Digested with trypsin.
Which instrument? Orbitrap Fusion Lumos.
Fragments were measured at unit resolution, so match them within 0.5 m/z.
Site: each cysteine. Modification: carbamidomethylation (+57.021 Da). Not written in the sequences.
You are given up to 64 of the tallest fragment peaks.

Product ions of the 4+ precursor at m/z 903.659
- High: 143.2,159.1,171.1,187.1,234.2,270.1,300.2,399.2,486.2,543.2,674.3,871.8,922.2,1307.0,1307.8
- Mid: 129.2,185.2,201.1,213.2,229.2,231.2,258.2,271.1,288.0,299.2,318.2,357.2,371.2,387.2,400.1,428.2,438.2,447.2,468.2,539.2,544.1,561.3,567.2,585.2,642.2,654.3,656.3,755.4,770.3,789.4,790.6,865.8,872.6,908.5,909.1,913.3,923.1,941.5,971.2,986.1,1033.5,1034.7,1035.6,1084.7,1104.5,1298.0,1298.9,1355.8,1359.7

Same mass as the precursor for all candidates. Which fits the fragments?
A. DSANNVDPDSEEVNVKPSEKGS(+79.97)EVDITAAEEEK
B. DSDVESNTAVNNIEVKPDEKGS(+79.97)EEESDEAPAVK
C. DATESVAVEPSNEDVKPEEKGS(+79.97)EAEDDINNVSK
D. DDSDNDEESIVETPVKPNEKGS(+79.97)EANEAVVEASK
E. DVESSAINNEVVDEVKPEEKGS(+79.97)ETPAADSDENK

Candidate C, DATESVAVEPSNEDVKPEEKGS(+79.97)EAEDDINNVSK. Matching the b and y ions to the spectrum gives 3 for A, 7 for B, 16 for C, 11 for D and 3 for E.

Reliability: fairly high, 90%
Assigned peaks:
y17-H3PO4++ or y16++ 922.2
b2 187.1
y23++ 1307.0
a2 159.1
b4-H2O 399.2
b5-H2O 486.2
y2 234.2
b7 or y6 674.3
b3 288.0
y1-H2O 129.2
y17++ 971.2
y7 789.4
b7-H2O 656.3
y9 1033.5
y18-H3PO4++ 986.1
y19++ 1084.7
b6-H2O 585.2
y10 1104.5
y24++ 1355.8
y5 561.3
y4 447.2
b8-H2O 755.4
y13-H3PO4 1359.7
y9 iso1 1034.7
b8++ 387.2
b4-H2O iso1 400.1